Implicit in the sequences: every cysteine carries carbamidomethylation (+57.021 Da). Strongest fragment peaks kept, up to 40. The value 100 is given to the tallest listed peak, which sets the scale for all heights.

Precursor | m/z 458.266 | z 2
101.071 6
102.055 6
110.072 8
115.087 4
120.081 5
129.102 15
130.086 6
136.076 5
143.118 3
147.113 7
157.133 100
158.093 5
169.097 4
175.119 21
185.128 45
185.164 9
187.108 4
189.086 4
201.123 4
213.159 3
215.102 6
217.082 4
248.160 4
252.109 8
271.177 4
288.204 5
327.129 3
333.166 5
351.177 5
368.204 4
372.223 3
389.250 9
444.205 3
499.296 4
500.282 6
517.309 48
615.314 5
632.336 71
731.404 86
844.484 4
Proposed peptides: {"ALVDQTIR": 0.99}
Modifications: none
Monoisotopic mass: 914.5185 Da
Bond coverage: 7 of 7
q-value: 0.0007
Source protein: Glutaredoxin domain-containing protein (D9Q98_001263, A0A9D4TZK3)
Location: 6-13
Protein's organism: Chlorella vulgaris
Stretches of unproven order: none
Peak annotations: {"imm. Q": 101.071, "a2": 157.133, "y1-NH3": 158.093, "y1": 175.119, "b2": 185.128, "LV-CO internal": 185.164, "VD-CO internal": 187.108, "LV internal": 213.159, "VD internal": 215.102, "y2-NH3": 271.177, "y2": 288.204, "y3-NH3": 372.223, "y3": 389.250, "y4-H2O": 499.296, "y4-NH3": 500.282, "y4": 517.309, "y5-NH3": 615.314, "y5": 632.336, "y6": 731.404, "y7": 844.484}

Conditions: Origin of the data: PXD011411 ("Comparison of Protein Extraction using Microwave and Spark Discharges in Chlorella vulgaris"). The sample comes from Chlorella vulgaris. Conditions of this sample: material: whole cells; treatment: spark discharge; extract: pellet; time: directly processed. Proteolytic enzyme: trypsin. Peptides were fragmented with HCD and the spectra were recorded on Q Exactive.